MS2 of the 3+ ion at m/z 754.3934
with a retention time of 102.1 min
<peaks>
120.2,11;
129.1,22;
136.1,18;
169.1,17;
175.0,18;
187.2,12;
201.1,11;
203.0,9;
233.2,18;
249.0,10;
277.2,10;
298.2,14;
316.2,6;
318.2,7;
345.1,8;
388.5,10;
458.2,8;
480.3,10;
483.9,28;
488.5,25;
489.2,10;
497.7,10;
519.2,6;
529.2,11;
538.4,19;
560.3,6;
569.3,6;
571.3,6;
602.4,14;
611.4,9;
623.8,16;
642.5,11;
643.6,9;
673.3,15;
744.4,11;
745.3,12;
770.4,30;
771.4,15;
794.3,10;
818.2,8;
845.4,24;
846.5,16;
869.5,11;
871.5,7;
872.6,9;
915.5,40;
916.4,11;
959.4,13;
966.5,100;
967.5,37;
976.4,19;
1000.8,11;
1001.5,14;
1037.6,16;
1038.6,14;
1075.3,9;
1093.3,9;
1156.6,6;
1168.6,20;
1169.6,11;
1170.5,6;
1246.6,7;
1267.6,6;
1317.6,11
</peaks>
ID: M(ox)TDSNTQLSVMAPVGAALLGLR, 0.99
PTMs: oxidation on M1
Formula: C95H165N27O32S2
Matched intensity: 40%
Measured neutral mass: 2260.158 Da
Assignments:
ion	m/z
y10+	966.5
y10+ 13C	967.5
y8+	770.4
y10++	483.9
y12+	1168.6
y1+	175.0
y11+	1037.6
y8+ 13C	771.4
b19++	959.4
y9+	869.5
y6+	642.5
y12+ 13C	1169.6
b2+	249.0
b7+	794.3
b10+	1093.3
y4+	458.2
y3+	345.1
y11++	519.2
y5+	571.3
y13+	1267.6

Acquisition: Digestion protease: trypsin. Instrument and fragmentation method: Orbitrap Fusion, HCD. Fragment masses are of low resolution, good to about 0.5 m/z.